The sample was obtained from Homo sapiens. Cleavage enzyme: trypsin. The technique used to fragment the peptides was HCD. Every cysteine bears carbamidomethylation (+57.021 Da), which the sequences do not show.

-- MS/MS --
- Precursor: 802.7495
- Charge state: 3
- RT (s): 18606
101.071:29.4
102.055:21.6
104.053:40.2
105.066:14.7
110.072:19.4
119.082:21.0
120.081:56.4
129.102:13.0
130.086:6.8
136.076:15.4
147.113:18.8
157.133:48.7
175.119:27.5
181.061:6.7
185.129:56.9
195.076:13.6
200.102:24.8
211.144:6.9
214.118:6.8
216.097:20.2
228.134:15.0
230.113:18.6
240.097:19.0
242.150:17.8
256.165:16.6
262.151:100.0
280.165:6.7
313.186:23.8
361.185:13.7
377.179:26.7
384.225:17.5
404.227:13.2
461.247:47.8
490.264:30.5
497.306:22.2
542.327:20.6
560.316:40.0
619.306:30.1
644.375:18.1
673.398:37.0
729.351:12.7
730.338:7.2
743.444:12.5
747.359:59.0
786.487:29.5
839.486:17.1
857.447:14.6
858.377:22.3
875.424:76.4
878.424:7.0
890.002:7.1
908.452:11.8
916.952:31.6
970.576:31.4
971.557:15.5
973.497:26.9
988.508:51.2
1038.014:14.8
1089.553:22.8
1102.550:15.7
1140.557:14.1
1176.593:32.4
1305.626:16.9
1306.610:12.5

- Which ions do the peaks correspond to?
  175.119 [y1], 262.151 [y2], 377.179 [y3], 490.264 [y4], 619.306 [y5], 747.359 [y6], 875.424 [y7], 988.508 [y8], 1089.553 [y9], 1176.593 [y10], 1305.626 [y11], 185.129 [b2], 256.165 [b3], 384.225 [b4], 497.306 [b5], 644.375 [b6], 743.444 [b7], 970.576 [b9], 729.351 [y6-H2O], 730.338 [y6-NH3], 1102.550 [y19-H2O++], 839.486 [b8-H2O], 157.133 [a2], 200.102 [int. AQ], 214.118 [int. VN], 228.134 [int. NL], 242.150 [int. QL], 313.186 [int. LAQ], 361.185 [int. FVN], 101.071 [Q immonium], 102.055 [E immonium], 104.053 [M immonium], 120.081 [F immonium]

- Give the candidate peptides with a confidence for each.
  - ALAQLFVNLMESTLQQELDSR [0.99]